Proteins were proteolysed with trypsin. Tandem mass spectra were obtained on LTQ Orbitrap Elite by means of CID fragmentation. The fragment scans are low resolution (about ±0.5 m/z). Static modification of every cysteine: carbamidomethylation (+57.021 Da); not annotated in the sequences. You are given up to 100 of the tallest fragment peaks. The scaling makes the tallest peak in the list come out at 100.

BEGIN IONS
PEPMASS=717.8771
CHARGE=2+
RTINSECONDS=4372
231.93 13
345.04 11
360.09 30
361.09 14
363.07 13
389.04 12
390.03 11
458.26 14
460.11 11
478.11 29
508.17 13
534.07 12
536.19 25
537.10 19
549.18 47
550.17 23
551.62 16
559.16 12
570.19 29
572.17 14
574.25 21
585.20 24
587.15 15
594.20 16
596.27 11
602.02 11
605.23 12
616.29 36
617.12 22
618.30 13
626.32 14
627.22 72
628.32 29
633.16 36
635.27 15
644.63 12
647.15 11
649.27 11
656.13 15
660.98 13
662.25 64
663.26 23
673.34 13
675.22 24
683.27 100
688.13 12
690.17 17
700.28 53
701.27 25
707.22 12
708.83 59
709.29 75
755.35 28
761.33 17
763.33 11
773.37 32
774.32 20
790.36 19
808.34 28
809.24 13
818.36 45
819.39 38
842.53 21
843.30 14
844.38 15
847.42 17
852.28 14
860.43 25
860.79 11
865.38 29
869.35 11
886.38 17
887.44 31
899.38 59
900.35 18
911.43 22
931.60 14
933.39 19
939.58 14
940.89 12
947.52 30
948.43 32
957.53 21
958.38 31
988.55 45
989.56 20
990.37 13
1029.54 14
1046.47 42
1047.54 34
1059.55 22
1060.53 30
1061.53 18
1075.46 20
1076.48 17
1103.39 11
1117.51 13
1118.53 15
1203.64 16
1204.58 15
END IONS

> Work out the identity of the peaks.
231.93: y2; 360.09: y4; 389.04: b4; 508.17: a5; 536.19: b5; 559.16: y12 2+; 570.19: y6; 616.29: y13 2+; 627.22: y7; 628.32: y7 isotope; 662.25: b7-H2O; 663.26: b7-H2O isotope; 708.83: parent-H2O 2+; 755.35: y8; 808.34: b8; 809.24: b8 isotope; 865.38: b9; 899.38: y10; 900.35: y10 isotope; 1046.47: y11; 1047.54: y11 isotope; 1075.46: b11; 1076.48: b11 isotope; 1117.51: y12

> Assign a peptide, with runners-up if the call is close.
GFLAFGSQGPIGAGR (confident)